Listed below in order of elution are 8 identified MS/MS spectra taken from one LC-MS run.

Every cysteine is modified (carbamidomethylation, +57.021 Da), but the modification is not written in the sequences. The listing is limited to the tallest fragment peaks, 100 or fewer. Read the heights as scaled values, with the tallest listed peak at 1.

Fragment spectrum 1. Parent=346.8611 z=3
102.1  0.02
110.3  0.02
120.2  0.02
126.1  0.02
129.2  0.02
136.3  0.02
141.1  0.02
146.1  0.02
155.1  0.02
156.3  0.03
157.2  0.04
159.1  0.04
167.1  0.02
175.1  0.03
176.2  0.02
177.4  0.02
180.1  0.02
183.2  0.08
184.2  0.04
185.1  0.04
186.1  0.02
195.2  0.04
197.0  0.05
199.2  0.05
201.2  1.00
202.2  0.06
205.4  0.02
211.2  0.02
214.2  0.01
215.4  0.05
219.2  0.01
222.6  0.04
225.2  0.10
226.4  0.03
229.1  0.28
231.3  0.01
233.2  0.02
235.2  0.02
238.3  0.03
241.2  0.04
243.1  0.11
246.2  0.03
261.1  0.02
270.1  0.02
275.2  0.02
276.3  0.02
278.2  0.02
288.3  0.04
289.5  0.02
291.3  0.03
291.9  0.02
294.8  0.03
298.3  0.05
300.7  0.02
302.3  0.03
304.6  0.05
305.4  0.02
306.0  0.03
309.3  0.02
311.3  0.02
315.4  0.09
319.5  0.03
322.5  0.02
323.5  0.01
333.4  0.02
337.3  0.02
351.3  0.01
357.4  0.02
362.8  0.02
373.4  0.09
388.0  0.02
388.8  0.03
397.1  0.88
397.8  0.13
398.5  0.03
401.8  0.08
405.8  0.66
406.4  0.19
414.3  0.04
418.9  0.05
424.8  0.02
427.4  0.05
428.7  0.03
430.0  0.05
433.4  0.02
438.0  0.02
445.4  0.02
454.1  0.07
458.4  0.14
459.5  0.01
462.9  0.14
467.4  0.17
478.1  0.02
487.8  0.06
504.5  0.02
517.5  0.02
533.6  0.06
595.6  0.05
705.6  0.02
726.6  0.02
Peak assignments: 288.3 = y2 +IR | 458.4 = y4 +GI | 595.6 = y5 +H | 405.8 = y7 2+ +QS | 229.1 = b2 +DI | 397.1 = y7-H2O 2+ | 201.2 = a2 | 110.3 = imm H | 459.5 = y4 isotope
Top candidate: DIQSHGIIR
How sure: 99%

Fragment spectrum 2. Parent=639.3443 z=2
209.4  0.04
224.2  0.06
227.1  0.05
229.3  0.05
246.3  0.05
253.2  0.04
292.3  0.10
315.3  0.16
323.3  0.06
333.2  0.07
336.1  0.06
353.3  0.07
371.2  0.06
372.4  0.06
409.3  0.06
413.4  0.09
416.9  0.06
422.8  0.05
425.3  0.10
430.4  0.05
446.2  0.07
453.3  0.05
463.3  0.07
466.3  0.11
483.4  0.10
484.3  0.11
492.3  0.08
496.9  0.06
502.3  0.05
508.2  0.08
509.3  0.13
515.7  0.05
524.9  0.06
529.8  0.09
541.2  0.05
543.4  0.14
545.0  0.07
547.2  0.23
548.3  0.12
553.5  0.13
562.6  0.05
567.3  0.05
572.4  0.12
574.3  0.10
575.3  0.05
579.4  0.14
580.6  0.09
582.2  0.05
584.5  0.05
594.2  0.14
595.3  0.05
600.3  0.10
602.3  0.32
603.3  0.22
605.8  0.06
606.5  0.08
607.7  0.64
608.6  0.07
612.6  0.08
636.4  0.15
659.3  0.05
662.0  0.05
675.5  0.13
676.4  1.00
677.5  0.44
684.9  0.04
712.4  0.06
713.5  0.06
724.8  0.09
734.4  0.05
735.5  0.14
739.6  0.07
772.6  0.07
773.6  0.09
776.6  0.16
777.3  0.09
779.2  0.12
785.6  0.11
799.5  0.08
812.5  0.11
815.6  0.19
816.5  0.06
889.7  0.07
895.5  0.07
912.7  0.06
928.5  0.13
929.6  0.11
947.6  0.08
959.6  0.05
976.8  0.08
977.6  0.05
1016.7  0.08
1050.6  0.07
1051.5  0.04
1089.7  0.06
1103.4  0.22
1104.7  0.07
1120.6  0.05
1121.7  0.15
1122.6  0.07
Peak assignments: 466.3 = y3 +YQR | 579.4 = y4 +L | 676.4 = y5 +P | 553.5 = y8 2+ +CLR | 333.2 = b3 +ATC | 446.2 = b4 +L | 602.3 = b5 +R | 812.5 = b7 +PL | 947.6 = a8 | 677.5 = y5 isotope
Top candidate: ATCLRPLYQR
How sure: 99%

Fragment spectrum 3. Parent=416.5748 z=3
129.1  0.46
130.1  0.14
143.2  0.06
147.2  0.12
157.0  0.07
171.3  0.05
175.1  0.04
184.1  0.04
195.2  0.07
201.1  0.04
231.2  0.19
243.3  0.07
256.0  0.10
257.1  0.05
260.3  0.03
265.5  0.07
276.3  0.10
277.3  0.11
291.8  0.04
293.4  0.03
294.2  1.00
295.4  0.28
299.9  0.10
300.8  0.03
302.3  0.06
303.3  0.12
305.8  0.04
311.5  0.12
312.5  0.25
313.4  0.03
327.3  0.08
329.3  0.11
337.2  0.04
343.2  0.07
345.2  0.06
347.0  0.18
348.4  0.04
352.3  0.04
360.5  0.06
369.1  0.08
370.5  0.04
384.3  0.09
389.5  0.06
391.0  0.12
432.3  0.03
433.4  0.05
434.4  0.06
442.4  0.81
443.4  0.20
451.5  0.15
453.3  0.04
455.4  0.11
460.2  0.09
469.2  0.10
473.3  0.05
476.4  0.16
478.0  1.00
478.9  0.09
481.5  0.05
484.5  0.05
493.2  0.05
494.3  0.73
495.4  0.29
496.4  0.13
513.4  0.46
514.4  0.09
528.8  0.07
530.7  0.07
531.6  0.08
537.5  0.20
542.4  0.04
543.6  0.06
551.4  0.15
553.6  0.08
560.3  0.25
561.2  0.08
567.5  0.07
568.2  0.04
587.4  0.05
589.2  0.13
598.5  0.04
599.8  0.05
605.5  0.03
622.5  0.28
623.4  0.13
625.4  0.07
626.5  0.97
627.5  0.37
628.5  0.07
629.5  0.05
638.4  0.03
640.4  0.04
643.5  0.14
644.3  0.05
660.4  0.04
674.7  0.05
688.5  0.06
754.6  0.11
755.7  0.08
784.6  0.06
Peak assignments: 147.2 = y1 +K | 294.2 = y2 +F | 494.3 = y4 +AE | 622.5 = y5 +K | 589.2 = y10 2+ | 171.3 = b2 +AV | 327.3 = b3 +R | 442.4 = b4 +D | 513.4 = b5 +A | 626.5 = b6 +L | 754.6 = b7 +K | 478.0 = b9 2+ +AE | 551.4 = b10 2+ +F | 143.2 = a2 | 276.3 = y2-H2O or b8 3+ | 443.4 = b4 isotope | 514.4 = b5 isotope | 623.4 = y5 isotope | 627.5 = b6 isotope
Top candidate: AVRDALKAEFK
How sure: 99%

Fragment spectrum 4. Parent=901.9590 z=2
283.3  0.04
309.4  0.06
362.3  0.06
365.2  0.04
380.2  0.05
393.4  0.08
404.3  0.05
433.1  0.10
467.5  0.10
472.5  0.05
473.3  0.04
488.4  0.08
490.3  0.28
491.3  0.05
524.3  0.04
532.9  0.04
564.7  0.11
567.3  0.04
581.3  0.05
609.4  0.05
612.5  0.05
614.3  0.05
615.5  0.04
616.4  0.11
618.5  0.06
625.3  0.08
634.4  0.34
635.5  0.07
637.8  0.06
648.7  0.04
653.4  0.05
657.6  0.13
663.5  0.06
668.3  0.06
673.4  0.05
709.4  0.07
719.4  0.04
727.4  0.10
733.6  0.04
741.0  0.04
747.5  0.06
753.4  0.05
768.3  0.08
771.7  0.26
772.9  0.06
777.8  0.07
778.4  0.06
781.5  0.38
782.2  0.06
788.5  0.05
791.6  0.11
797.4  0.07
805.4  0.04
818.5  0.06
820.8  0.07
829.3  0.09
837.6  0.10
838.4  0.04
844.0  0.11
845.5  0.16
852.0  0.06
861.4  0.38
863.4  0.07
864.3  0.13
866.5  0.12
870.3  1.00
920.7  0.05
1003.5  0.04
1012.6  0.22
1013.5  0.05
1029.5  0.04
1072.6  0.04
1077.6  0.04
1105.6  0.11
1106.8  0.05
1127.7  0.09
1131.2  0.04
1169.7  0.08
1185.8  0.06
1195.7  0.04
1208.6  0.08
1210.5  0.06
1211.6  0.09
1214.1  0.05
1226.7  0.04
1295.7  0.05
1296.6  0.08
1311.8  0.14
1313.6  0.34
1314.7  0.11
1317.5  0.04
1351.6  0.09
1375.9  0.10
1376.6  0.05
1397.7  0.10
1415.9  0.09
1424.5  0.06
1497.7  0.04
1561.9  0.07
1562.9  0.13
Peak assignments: 393.4 = y3 +FVK | 490.3 = y4 +P | 634.4 = y6 +GS | 771.7 = y7 +H | 1012.6 = y9 +LQ | 1127.7 = y10 +D | 564.7 = y10 2+ | 1375.9 = y12 +TM[+15.9949] | 1561.9 = y14 +GE | 781.5 = y14 2+ | 845.5 = y15 2+ +K | 791.6 = b7 | 1169.7 = b10 +LQH | 1226.7 = b11 +G | 1313.6 = b12 +S | 657.6 = b12 2+ | 829.3 = b15 2+ +PFV | 616.4 = y6-H2O | 1208.6 = b11-H2O | 1295.7 = b12-H2O | 1296.6 = b12-NH3 | 491.3 = y4 isotope | 635.5 = y6 isotope | 1013.5 = y9 isotope | 1314.7 = b12 isotope
Top candidate: LKGETM[+15.9949]DLQHGSPFVK
How sure: 99%

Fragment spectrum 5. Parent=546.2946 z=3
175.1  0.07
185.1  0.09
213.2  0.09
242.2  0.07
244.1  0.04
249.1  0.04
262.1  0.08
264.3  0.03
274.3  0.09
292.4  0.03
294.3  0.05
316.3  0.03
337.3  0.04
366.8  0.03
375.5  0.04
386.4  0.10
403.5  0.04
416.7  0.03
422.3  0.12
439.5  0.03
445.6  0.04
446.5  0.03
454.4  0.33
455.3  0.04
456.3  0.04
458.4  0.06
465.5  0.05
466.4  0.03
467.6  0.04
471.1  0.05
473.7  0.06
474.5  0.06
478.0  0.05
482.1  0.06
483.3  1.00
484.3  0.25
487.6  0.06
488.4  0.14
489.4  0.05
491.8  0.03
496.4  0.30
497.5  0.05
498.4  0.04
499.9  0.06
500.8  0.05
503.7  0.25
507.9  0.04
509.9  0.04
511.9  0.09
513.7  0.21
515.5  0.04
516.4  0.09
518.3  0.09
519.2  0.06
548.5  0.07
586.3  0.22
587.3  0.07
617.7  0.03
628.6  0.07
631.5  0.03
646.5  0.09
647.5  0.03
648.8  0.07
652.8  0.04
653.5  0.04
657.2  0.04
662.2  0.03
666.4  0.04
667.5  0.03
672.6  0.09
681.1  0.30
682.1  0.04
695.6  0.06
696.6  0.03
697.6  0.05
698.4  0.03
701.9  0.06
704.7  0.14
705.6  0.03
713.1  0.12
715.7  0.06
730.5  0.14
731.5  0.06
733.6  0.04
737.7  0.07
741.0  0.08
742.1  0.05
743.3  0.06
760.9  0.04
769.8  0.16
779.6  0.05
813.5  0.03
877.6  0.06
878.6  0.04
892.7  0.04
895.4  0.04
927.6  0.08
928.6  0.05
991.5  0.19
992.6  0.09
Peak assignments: 175.1 = y1 +R | 274.3 = y4 2+ +PM[+15.9949]K | 646.5 = y5 +V | 454.4 = y7 2+ +FN | 511.9 = y8 2+ +D | 713.1 = y11 2+ +M[+15.9949]RV | 769.8 = y12 2+ +I | 513.7 = y12 3+ | 213.2 = b2 +VI | 516.4 = b4 +M[+15.9949]R | 730.5 = b6 +VD | 877.6 = b7 +F | 991.5 = b8 +N | 496.4 = b8 2+ | 488.4 = a4 or b12 3+ | 647.5 = y5 isotope | 731.5 = b6 isotope | 878.6 = b7 isotope | 992.6 = b8 isotope
Top candidate: VIM[+15.9949]RVDFNVPM[+15.9949]KR
How sure: 99%

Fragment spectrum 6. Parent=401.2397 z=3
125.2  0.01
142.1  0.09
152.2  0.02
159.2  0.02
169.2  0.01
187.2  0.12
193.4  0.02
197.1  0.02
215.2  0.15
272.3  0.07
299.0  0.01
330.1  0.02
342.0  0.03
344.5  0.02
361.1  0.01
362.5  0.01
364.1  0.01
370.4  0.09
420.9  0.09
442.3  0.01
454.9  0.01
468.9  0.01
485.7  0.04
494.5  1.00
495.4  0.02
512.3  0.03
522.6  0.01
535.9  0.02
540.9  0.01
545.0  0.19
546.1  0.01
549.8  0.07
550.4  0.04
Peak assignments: 370.4 = y6 2+ | 420.9 = y7 2+ +T | 494.5 = y8 2+ +F | 330.1 = y8 3+ | 545.0 = y9 2+ +T | 215.2 = b2 +IT | 187.2 = a2
Top candidate: ITFTPPLTRR
How sure: 90%

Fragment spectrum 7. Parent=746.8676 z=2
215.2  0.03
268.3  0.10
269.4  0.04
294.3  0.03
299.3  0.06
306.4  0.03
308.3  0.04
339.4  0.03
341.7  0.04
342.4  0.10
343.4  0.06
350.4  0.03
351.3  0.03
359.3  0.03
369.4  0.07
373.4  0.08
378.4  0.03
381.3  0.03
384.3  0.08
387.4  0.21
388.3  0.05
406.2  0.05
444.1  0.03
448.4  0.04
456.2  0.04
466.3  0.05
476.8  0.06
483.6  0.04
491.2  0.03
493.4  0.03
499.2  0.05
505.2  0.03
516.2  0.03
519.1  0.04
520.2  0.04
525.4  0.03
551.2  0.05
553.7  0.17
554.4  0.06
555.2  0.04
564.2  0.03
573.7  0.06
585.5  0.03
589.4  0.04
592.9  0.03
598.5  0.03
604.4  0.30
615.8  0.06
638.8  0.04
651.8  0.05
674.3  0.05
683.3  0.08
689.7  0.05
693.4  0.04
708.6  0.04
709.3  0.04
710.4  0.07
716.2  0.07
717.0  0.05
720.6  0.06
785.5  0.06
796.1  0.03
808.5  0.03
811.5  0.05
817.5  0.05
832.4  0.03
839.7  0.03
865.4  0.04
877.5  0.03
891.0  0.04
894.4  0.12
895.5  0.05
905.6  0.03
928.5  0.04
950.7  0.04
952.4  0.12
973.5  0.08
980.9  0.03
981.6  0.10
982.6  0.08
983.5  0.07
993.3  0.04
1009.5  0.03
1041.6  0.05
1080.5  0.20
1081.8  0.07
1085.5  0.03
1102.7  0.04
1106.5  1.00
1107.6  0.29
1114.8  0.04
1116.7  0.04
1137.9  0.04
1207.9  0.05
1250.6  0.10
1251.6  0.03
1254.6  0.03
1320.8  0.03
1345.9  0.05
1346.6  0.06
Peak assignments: 373.4 = y3 +PEK | 520.2 = y4 +F | 683.3 = y5 +Y | 952.4 = y8 +PGD | 1009.5 = y9 +G | 1106.5 = y10 +P | 553.7 = y10 2+ | 604.4 = y11 2+ +T | 387.4 = b4 | 973.5 = b10 | 1346.6 = b13 +FPE | 466.3 = b5-H2O | 359.3 = a4 | 456.2 = a5 | 388.3 = b4 isotope | 1107.6 = y10 isotope
Top candidate: ATLTPGPGDYFPEK
How sure: 98%

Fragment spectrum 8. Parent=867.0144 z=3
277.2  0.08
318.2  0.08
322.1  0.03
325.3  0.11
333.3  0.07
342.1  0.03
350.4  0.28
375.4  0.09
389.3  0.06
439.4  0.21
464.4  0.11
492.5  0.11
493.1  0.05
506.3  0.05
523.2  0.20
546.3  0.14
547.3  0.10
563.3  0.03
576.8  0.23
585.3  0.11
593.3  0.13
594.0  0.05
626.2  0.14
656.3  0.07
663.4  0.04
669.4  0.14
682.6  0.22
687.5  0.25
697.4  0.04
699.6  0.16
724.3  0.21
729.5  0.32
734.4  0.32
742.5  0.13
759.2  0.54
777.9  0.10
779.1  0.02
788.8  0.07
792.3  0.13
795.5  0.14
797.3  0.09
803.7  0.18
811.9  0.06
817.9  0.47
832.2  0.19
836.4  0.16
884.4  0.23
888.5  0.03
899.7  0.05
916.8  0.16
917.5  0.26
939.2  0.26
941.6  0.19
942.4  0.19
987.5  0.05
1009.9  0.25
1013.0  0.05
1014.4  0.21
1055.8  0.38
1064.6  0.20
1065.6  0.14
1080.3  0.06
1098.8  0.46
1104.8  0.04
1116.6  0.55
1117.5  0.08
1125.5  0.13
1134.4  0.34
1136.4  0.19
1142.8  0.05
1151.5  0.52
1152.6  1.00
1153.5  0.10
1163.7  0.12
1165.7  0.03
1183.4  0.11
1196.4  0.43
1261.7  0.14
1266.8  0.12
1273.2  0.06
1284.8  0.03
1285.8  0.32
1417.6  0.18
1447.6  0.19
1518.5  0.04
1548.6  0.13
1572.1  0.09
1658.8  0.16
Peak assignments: 941.6 = y7 | 1055.8 = y8 +N | 1152.6 = y9 +P | 576.8 = y9 2+ | 817.9 = y13 2+ | 1125.5 = y19 2+ | 350.4 = b3 +DFS | 546.3 = b5 +PV | 1183.4 = b11 | 1284.8 = b12 +T | 1447.6 = b13 +Y | 1658.8 = b15 +PN | 795.5 = y6-NH3 | 1165.7 = b11-H2O | 1153.5 = y9 isotope
Top candidate: DFSPVCGSDM[+15.9949]ATYPNECTLCMK
How sure: 90%

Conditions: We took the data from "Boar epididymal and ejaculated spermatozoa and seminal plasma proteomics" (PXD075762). organism=Sus scrofa domesticus. The study characterises the proteomes of boar epididymal spermatozoa, ejaculated spermatozoa and seminal plasma to identify seminal plasma proteins bound to ejaculated sperm. Pooled samples from several boars were separated by SDS-PAGE into 20 gel bands each, and each band was analysed by nanoLC-MS/MS, in technical triplicate for the sperm samples. SDS protein extraction, SDS-PAGE (4-20%) cut into 20 bands, in-gel digestion, C18 zip-tip cleanup; nanoLC (PepMap C18 50 cm, 90 min gradient) on LTQ Orbitrap Velos, positive DDA top-20 CID. Sample details: strain: Pietrain; material: epididymal spermatozoa; health: mature fertile; fraction: gel band 19; extract: SDS extraction, SDS-PAGE in-gel tryptic digest. Peptides were produced with trypsin as the protease. Spectra were acquired by CID fragmentation; the instrument was LTQ Orbitrap Velos. Fragment masses are of low resolution, good to about 0.5 m/z.